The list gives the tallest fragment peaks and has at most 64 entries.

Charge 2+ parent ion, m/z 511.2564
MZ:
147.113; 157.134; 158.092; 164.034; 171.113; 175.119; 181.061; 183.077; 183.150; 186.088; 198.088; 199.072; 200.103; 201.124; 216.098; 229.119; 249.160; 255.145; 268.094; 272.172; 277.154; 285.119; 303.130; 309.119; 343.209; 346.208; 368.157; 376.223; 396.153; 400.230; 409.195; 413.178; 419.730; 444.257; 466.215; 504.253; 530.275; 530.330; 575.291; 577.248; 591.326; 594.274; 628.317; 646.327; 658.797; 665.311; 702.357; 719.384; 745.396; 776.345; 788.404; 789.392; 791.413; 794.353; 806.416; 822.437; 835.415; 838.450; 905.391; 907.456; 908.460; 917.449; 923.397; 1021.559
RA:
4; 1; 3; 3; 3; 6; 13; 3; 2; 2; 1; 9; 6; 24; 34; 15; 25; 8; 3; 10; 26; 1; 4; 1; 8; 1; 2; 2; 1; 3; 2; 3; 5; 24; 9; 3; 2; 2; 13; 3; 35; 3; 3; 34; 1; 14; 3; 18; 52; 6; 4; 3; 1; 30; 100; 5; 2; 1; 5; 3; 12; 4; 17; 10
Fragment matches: 175.119 y1 +R; 272.172 y2 +P; 343.209 y3 +A; 444.257 y4 +T; 591.326 y5 +F; 719.384 y6 +Q; 806.416 y7 +S; 216.098 b2 +SQ; 303.130 b3 +S; 158.092 y1-NH3; 255.145 y2-NH3; 702.357 y6-NH3; 788.404 y7-H2O; 789.392 y7-NH3; 917.449 y8-NH3; 198.088 b2-H2O; 199.072 b2-NH3; 285.119 b3-H2O; 413.178 b4-H2O
Assignment: SQSQFTAPR
Match confidence: 99%
Runners-up: none
Calculated monoisotopic mass: 1020.4989 Da | Mass error: -0.6 ppm | Intensity explained: 42% | Bond coverage: 7 of 8 | Protein: Caprin-1 (Caprin1, Q60865) | Specificity: one end was not made by the enzyme

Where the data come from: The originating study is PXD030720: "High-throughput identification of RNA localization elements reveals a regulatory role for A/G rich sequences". Sample species: Mus musculus. Desthiobiotinylated in vitro transcribed RNA probes on streptavidin beads incubated with differentiated CAD or N2a cell lysate; eluates TCA-precipitated, microwave-assisted trypsin digestion; nanoAcquity UPLC with Q Exactive, HCD; MaxQuant label-free. Sample details: material: RNA pull-down eluate from differentiated neuronal cell lysate; extract: desthiobiotinylated RNA affinity purification. The peptides come from proteins digested with trypsin. Which instrument? Q Exactive HF. Processing: isotope clusters collapsed and converted to charge 1; other peaks left as measured.